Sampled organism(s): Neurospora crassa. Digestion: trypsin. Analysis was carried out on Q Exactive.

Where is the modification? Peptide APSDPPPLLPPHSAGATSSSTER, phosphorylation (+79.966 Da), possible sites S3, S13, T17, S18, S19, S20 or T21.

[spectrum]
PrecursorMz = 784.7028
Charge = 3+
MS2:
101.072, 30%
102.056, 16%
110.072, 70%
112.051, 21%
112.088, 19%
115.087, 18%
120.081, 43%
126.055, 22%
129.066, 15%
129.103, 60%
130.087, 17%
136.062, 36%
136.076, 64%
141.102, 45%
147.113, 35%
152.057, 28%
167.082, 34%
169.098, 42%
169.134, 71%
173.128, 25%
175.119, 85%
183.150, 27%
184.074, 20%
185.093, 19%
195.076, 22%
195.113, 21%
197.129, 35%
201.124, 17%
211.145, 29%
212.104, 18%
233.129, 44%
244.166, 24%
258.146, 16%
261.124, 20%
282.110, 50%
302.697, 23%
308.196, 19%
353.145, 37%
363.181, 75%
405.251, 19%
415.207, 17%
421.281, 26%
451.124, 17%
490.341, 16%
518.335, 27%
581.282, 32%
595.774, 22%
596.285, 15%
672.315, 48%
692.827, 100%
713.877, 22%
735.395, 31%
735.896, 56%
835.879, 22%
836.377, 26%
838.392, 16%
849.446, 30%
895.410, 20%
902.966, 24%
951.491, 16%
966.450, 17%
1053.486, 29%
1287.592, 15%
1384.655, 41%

Assigned site S3: APS[Phospho]DPPPLLPPHSAGATSSSTER. The ions y14^2+ at 692.827, y11 at 1053.486 and y14 at 1384.655 fit S3 and not S13. Placement on S3 fits y14^2+ at 692.827, y11 at 1053.486 and y14 at 1384.655; placement on T17 does not. There is a fit between y14^2+ at 692.827, y11 at 1053.486 and y14 at 1384.655 and S3, and none between y14^2+ at 692.827, y11 at 1053.486 and y14 at 1384.655 and S18.

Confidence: firm
Ions assigned: 175.119 [y1]; 838.392 [y8]; 895.410 [y9]; 966.450 [y10]; 1053.486 [y11]; 595.774 [y12^2+]; 1287.592 [y13]; 1384.655 [y14]; 692.827 [y14^2+]; 902.966 [y18^2+]; 951.491 [y19^2+]; 169.098 [b2]; 451.124 [b4]; 353.145 [b4-H3PO4]; 141.102 [a2]; 308.196 [internal-PPL]; 405.251 [internal-PPPL]; 421.281 [internal-PPLL]; 518.335 [internal-PPPLL]; 102.056 [imm(E)]; 110.072 [imm(H)]; 112.088 [imm(R-NH3)]